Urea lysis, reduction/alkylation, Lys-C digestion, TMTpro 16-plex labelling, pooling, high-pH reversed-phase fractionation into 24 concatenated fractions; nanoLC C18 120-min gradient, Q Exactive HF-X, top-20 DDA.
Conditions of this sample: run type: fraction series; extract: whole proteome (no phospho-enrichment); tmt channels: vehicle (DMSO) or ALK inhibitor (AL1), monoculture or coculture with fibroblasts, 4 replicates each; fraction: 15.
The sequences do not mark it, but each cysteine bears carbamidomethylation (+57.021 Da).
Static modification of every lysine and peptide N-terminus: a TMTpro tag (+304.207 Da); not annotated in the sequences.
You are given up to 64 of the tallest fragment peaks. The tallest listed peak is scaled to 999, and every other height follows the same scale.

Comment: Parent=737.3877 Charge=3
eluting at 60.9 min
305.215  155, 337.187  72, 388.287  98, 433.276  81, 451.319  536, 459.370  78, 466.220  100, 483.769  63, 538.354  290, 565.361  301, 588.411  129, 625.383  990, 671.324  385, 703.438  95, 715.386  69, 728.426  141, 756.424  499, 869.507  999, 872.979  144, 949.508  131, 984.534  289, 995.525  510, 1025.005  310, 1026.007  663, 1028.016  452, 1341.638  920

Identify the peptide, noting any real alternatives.
QFRTEMEDLMSSK, firm

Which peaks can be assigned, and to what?
whole tag 305.215
b1 433.276
y1 451.319
b5(2+) 483.769
y2 538.354
y3 625.383
b8(2+) 671.324
y4 756.424
y5 869.507
b5-17 949.508
y6 984.534
b8 1341.638